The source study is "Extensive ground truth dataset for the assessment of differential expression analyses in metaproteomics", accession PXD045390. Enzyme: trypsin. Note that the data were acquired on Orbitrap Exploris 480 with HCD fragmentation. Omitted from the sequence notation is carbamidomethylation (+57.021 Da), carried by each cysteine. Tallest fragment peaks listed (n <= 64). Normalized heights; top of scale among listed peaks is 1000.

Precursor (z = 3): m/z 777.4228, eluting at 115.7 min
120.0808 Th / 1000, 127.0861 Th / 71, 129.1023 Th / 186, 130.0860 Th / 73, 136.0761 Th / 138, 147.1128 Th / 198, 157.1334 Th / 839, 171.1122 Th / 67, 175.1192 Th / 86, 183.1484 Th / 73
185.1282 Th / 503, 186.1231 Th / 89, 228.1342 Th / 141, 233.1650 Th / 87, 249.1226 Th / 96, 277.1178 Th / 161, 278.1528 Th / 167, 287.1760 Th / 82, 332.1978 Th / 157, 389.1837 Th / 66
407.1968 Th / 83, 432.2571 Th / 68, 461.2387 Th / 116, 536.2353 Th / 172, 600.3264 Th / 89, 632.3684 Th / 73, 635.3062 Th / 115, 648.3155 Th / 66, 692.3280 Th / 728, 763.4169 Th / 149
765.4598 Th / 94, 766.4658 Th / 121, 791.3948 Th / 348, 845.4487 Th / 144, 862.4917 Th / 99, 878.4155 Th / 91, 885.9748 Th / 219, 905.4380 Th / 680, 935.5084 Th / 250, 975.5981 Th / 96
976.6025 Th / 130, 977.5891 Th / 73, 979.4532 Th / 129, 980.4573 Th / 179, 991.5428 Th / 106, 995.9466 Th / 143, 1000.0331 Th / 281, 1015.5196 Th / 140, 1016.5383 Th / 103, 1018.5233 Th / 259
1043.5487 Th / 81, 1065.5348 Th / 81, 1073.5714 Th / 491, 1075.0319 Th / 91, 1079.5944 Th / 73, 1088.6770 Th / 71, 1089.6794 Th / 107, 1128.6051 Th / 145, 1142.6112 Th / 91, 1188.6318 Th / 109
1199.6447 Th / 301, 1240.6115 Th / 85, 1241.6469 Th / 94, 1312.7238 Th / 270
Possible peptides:
* ALFEVERPTVGLLNVGVEEMK - 0.99
Calculated mass: 2329.2352 Da
Precursor error: +4.9 ppm
Explained intensity: 72%
Bond coverage: 17 of 20
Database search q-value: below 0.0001
Observed mass: 2329.247 Da
Order not fixed by the main ion series: A1-L2, E6-R7, P8-T9
Fragment assignments:
immonium F 120.0808
y1-H2O+ 129.1023
y1-NH3+ 130.0860
y1+ 147.1128
a2+ 157.1334
int. GL 171.1122
b2+ 185.1282
int. LN 228.1342
int. FE-CO 249.1226
int. FE 277.1178
y2+ 278.1528
b3+ 332.1978
y3-H2O+ 389.1837
y3+ 407.1968
b4+ 461.2387
y4+ 536.2353
b11++ 600.3264
y5+ 635.3062
y6+ 692.3280
y7+ 791.3948
b7+ 845.4487
y16++ 885.9748
y8+ 905.4380
y17++ 935.5084
y18++ 1000.0331
y9+ 1018.5233
b9+ 1043.5487
y19++ 1073.5714
b10+ 1142.6112
y11+ 1188.6318
b11+ 1199.6447
b12+ 1312.7238
Looks chimeric with: KLPAQAGVPIIFLTTESDADLK (3+, m/z 776.44): y6+ 648.3155, b8+ 765.4598, y8+ 878.4155, b10+ 975.5981, y9+ 979.4532, b11+ 1088.6770